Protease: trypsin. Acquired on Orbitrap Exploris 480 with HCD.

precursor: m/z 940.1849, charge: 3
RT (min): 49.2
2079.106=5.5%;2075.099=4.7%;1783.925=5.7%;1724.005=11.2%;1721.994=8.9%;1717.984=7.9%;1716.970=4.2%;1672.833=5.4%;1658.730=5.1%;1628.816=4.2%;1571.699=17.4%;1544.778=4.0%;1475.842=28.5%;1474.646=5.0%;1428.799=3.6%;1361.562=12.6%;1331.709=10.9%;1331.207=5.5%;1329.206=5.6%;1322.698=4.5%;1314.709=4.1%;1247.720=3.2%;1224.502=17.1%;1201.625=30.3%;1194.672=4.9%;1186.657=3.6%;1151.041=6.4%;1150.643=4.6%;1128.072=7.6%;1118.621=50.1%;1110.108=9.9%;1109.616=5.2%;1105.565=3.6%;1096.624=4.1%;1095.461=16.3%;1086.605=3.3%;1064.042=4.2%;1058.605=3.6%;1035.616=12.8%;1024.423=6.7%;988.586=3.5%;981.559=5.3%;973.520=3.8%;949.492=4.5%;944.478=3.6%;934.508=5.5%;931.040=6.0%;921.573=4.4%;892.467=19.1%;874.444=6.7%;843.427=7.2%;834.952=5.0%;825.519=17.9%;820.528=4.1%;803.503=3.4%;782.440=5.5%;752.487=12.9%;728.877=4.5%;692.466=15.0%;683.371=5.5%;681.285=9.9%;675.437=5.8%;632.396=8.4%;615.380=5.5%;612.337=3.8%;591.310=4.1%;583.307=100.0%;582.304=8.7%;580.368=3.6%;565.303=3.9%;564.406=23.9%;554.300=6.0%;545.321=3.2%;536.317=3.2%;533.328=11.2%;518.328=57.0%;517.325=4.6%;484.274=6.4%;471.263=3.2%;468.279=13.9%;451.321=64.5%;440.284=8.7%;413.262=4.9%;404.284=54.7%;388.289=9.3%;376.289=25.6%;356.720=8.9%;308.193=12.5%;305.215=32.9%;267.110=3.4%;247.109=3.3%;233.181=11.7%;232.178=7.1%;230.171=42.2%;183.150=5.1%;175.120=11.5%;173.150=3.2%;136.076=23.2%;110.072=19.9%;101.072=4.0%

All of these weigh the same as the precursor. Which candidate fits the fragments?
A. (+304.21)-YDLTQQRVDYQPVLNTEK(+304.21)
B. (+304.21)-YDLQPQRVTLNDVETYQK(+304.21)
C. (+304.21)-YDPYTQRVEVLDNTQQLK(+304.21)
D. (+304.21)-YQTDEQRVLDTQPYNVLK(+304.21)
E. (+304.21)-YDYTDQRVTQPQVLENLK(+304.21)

C, that is, (+304.21)-YDPYTQRVEVLDNTQQLK(+304.21). b and y ions that find a matching peak: 5 for A, 4 for B, 19 for C, 4 for D and 6 for E.

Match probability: 99%
Matched peaks: imm. Q (101.072) | imm. Y (136.076) | intact tag (305.215) | a(1) (440.284) | y(1) (451.321) | b(1) (468.279) | y(2) (564.406) | b(2) (583.307) | y(3)-NH3 (675.437) | y(3) (692.466) | b(9)++ (728.877) | y(4)-NH3 (803.503) | y(4) (820.528) | b(11)++ (834.952) | b(4) (843.427) | b(12)++ (892.467) | y(5) (921.573) | precursor-NH3+++ (934.508) | b(5) (944.478) | b(13)++ (949.492) | y(6) (1035.616) | b(15)++ (1064.042) | y(16)-H2O++ (1109.616) | y(16)-NH3++ (1110.108) | y(16)++ (1118.621) | b(16)++ (1128.072) | y(7) (1150.643) | b(12) (1783.925)